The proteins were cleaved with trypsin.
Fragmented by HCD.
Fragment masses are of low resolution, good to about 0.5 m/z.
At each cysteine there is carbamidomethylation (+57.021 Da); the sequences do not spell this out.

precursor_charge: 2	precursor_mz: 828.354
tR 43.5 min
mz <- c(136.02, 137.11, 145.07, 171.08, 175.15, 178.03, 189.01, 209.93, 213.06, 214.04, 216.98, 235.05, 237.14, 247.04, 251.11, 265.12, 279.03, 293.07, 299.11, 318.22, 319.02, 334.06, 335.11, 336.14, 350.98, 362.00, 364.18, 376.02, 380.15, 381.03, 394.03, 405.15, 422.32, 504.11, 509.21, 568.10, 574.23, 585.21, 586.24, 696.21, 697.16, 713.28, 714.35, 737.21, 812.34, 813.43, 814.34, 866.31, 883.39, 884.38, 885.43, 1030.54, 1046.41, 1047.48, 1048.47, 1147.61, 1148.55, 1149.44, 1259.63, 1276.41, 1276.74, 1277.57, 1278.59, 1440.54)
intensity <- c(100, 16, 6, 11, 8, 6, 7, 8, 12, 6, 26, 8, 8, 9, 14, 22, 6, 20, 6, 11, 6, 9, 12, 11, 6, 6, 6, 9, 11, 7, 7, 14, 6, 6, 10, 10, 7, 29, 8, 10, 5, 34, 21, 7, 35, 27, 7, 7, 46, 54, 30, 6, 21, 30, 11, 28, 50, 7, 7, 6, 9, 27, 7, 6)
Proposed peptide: TDYETYAVQYSCR
Chance of being right: 0.99
Modified residues: only the fixed ones
Elemental formula: C71H102N18O26S
Calculated mass: 1654.6933 Da
Share of listed intensity explained: 46%
Cleavages seen: 11 of 12
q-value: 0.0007
Peaks accounted for:
m/z 136.02: Y immonium
m/z 175.15: y1
m/z 189.01: a2
m/z 216.98: b2
m/z 335.11: y2
m/z 362.00: b3-H2O
m/z 380.15: b3
m/z 405.15: y3-NH3
m/z 422.32: y3
m/z 509.21: b4
m/z 568.10: y4-NH3
m/z 574.23: y9²⁺
m/z 585.21: y4
m/z 586.24: y4+i
m/z 696.21: y5-NH3
m/z 697.16: y5-NH3+i
m/z 713.28: y5
m/z 812.34: y6
m/z 866.31: y7-NH3
m/z 883.39: y7
m/z 1046.41: y8
m/z 1147.61: y9
m/z 1259.63: y10-NH3
m/z 1276.41: y10